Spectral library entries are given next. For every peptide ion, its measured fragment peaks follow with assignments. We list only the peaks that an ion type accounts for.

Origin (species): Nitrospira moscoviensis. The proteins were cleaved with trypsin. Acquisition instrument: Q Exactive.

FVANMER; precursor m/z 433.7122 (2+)
72.0812(34)[immonium V] 84.0447(2)[immonium E-H2O] 104.0531(3)[immonium M]
112.0866(5)[immonium R-NH3] 120.0804(100)[immonium F] 158.0912(3)[y1-NH3]
175.1178(23)[y1] 186.0864(4)[int AN] 219.1482(48)[a2]
247.1429(9)[b2] 287.1344(3)[y2-NH3] 532.2090(2)[y4-NH3]
549.2400(4)[y4] 603.2495(4)[y5-NH3] 620.2792(38)[y5]
719.3412(6)[y6]
Confidence: 95%

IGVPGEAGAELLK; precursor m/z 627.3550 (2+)
102.0547(9)[immonium E] 129.1017(66)[y1-H2O] 130.0857(43)[y1-NH3]
147.1119(70)[y1] 171.1117(80)[b2] 258.1065(18)[int GEA]
260.1955(32)[y2] 270.1805(20)[b3] 284.1213(56)[int PGE]
355.1584(24)[int PGEA] 373.2793(10)[y3] 492.7701(100)[y10^2+]
630.3735(39)[y6] 701.4098(33)[y7] 887.4766(75)[y9]
984.5293(77)[y10]
Confidence: 99%

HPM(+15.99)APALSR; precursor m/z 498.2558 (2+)
70.0655(41)[immonium P] 110.0709(100)[immonium H] 175.1182(15)[y1]
235.1185(32)[b2] 489.2499(16)[p-H2O^2+] 543.3205(38)[y5]
614.3541(35)[y6] 697.3947(32)[y7-CH4SO]
Confidence: 99%

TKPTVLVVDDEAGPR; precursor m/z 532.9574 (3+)
175.1183(80)[y1] 226.1171(8)[int AGP] 230.1488(18)[b2]
255.1438(21)[y2-NH3] 272.1701(10)[y2] 280.1645(23)[int PTV-H2O]
298.1747(27)[int PTV] 312.1644(17)[y3-NH3] 329.1902(28)[y3]
400.2281(58)[y4] 411.2592(33)[b8-NH3^2+] 511.2594(9)[y5-H2O]
527.3178(21)[b5] 529.2701(51)[y5] 622.3933(8)[b6-H2O]
640.4000(33)[b6] 644.2955(58)[y6] 739.4684(16)[b7]
759.3232(100)[y7] 858.3913(63)[y8] 957.4552(16)[y9]
Confidence: 99%

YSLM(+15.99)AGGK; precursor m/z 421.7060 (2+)
60.0450(6)[immonium S] 84.0810(42)[immonium K-NH3] 86.0967(76)[immonium L/I]
129.1019(42)[y1-H2O] 130.0859(19)[y1-NH3] 136.0751(100)[immonium Y]
147.1121(22)[y1] 186.1233(4)[y2-H2O] 204.1336(7)[y2]
223.1069(14)[a2] 251.1018(4)[b2] 261.1547(6)[y3]
332.1904(10)[y4] 415.2267(6)[y5-CH4SO] 479.2288(5)[y5]
528.3086(7)[y6-CH4SO] 592.3112(3)[y6] 615.3452(12)[y7-CH4SO]
679.3425(10)[y7]
Confidence: 99%